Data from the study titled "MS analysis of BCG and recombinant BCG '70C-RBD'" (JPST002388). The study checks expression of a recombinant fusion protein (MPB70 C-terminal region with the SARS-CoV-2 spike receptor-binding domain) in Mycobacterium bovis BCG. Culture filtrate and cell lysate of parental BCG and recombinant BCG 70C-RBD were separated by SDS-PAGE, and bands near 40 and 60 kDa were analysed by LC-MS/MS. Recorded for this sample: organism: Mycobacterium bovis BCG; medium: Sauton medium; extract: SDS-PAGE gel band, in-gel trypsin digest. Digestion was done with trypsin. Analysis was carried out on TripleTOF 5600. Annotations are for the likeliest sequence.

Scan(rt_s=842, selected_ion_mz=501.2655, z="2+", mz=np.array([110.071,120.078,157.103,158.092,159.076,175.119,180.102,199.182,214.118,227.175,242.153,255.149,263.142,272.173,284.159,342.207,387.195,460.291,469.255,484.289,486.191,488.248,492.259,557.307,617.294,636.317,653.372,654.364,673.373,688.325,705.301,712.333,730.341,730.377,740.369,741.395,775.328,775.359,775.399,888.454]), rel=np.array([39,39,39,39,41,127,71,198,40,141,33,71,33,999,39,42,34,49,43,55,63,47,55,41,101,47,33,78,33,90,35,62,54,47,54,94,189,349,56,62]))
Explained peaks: 175.119: y1 +R, 272.173: y2 +P, 387.195: y3 +D, 488.248: y4 +T, 617.294: y5 +E, 688.325: y6 +A, 775.359: y7 +S, 888.454: y8 +L, 227.175: b2 +LL, 158.092: y1-17, 255.149: y2-17, 199.182: a2, 492.259: p-18(2+), 159.076: internal SA
Leading candidate: LLSAETDPR (99%)
Mods: none
Monoisotopic mass: 1000.5189 Da
Explained intensity: 63%
Cleavages seen: 8 of 8
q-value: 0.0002
Neutral mass: 1000.516 Da